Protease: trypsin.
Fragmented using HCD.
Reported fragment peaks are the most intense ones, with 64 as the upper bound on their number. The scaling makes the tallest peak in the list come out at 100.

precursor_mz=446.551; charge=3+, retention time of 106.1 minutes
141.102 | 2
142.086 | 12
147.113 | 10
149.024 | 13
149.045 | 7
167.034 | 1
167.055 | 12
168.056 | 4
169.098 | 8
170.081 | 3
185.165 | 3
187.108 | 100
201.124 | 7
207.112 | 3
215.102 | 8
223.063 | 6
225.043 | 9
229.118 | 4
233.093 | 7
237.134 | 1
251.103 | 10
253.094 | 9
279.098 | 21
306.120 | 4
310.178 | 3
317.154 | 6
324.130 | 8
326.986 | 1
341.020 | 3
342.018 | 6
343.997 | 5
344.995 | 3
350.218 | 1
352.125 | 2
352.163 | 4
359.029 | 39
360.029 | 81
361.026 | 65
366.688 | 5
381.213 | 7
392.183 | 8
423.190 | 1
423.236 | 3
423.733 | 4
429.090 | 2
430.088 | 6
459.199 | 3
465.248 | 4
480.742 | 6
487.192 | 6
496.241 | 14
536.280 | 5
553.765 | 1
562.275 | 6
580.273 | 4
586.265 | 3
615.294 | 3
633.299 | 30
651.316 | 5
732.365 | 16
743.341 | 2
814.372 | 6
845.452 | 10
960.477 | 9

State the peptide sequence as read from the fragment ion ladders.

A neutral mass of 1336.631 Da follows from the precursor at m/z 446.551 with charge 3+.

y ladder from the C-terminus, baseline water + proton = 19.018:
y1 147.113: +128.095 = K
y2 310.178: +163.065 = Y
y3 381.213: +71.035 = A
y4 496.241: +115.028 = D
y5 633.299: +137.058 = H
y6 732.365: +99.066 = V
y7 845.452: +113.087 = L/I
y8 960.477: +115.025 = D
Gap from the last y ion to MH+: 377.16 = a gap (residues unknown)

Partial sequence: [377.16 Da]DLVHDAYK. Leu and Ile weigh the same, so both are written L.

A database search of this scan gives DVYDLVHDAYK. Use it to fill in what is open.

377.16 = DVY (calculated 377.159)
Its calculated mass is 1336.630 Da, and the precursor gives 1336.631.

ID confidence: 99%
Annotated peaks: 147.113: y1, 187.108: a2, 215.102: b2, 310.178: y2, 317.154: y5++, 324.130: internal-HDA, 350.218: internal-LVH, 352.163: internal-VHD, 366.688: y6++, 381.213: y3, 392.183: internal-YDL, 465.248: internal-DLVH, 480.742: y8++, 487.192: internal-HDAY, 496.241: y4, 553.765: y9-NH3++, 562.275: y9++, 615.294: y5-H2O, 633.299: y5, 732.365: y6, 845.452: y7, 960.477: y8